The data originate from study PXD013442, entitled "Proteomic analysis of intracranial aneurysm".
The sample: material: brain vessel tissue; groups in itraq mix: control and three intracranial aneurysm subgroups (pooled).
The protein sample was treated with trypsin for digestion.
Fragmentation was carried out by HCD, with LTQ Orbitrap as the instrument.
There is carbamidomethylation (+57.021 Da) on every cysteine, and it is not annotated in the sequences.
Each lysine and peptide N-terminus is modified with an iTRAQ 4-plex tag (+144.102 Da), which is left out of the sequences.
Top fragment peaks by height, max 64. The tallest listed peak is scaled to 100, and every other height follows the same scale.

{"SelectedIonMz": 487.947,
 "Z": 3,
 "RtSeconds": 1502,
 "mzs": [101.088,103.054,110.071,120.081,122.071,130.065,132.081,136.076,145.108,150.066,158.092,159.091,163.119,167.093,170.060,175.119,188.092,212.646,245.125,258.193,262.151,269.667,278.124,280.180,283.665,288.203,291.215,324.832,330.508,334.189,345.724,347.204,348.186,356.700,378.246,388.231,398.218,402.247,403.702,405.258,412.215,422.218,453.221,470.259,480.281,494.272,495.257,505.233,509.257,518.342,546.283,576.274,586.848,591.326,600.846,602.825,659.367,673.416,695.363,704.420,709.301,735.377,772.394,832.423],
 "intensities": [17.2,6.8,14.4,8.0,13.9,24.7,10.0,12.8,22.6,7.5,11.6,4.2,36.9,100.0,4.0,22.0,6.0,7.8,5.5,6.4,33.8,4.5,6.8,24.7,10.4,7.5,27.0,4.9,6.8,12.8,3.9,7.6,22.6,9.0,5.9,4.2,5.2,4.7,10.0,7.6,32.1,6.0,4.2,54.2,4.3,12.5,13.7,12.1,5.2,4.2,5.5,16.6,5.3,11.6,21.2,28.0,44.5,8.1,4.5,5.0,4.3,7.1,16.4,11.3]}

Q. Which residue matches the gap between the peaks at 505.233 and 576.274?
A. The difference is 71.041, which corresponds to alanine (A), residue mass 71.037.

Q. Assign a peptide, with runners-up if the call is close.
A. IIYRPVAGGESR (99%)

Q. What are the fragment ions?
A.
136.076: Y immonium
145.108: whole tag
158.092: y1-NH3
175.119: y1
245.125: y2-NH3
258.193: b1
262.151: y2
345.724: b4++
505.233: y5
546.283: y10++
576.274: y6
600.846: b10++
602.825: y11++
673.416: b4-NH3
772.394: y8

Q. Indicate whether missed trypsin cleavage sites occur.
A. No missed cleavages.

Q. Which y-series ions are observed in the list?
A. y1, y2, y5, y6, y8, y10 and y11.

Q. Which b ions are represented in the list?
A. b1, b4 and b10.